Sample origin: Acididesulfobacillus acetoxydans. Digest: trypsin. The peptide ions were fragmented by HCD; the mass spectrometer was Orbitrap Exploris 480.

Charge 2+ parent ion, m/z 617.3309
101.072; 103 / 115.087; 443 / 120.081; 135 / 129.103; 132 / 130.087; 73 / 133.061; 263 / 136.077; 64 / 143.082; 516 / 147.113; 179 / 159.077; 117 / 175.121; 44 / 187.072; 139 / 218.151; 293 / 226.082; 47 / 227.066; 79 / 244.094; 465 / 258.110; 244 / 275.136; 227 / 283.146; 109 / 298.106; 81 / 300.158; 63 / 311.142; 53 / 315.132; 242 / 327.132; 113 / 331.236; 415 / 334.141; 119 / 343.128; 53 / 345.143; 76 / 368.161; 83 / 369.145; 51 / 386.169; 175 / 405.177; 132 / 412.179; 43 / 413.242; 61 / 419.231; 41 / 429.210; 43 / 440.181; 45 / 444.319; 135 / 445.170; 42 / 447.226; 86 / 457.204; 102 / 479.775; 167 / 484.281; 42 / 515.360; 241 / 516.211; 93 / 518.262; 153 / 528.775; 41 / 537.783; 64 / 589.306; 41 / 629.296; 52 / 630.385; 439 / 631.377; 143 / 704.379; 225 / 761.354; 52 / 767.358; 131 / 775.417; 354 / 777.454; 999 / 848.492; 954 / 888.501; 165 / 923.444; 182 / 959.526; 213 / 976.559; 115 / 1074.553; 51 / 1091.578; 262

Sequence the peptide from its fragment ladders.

Taking the precursor at m/z 617.3309 with its charge of 2+, we get a neutral mass of 1232.647 Da.

y series, read from the C-terminus, beginning at water plus a proton (19.018):
y1 147.113: +128.095 = K
y2 218.151: +71.038 = A
y3 331.236: +113.085 = L/I
y4 444.319: +113.083 = L/I
y5 515.360: +71.041 = A
y6 630.385: +115.025 = D
y7 777.454: +147.069 = F
y8 848.492: +71.038 = A
y9 976.559: +128.067 = Q
y10 1091.578: +115.019 = D
From the end of the y ladder to the whole peptide (MH+): 142.08 = perhaps A + A

Beginning at a proton (1.007), read the b ions from the N-terminus:
b2 143.082: +142.075 = perhaps A + A
b3 258.110: +115.028 = D
b4 386.169: +128.059 = Q
b5 457.204: +71.035 = A

From these steps alone: [gap 142.075]DQAFDALLAK. L = Leu or Ile.

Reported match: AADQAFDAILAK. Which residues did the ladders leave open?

The gap of 142.075 is AA, calculated 142.074.
Calculated mass 1232.640 Da; observed 1232.647 Da.

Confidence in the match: 99%
Fragment matches: 147.113 [y1], 218.151 [y2], 331.236 [y3], 444.319 [y4], 515.360 [y5], 630.385 [y6], 777.454 [y7], 848.492 [y8], 976.559 [y9], 1091.578 [y10], 143.082 [b2], 258.110 [b3], 386.169 [b4], 457.204 [b5], 129.103 [y1-H2O], 130.087 [y1-NH3], 959.526 [y9-NH3], 479.775 [y9-H2O 2+], 1074.553 [y10-NH3], 537.783 [y10-NH3 2+], 368.161 [b4-H2O], 369.145 [b4-NH3], 440.181 [b5-NH3], 115.087 [a2], 429.210 [a5], 300.158 [internal DAI], 315.132 [internal ADQ], 334.141 [internal AFD], 405.177 [internal AFDA], 413.242 [internal DAIL], 447.226 [internal FDAI], 101.072 [imm Q], 120.081 [imm F]
Probably co-isolated: DAGTIAGMEVLR (2+, m/z 616.82): 175.121 [y1], 187.072 [b2], 244.094 [b3], 345.143 [b4], 704.379 [y6], 775.417 [y7], 888.501 [y8]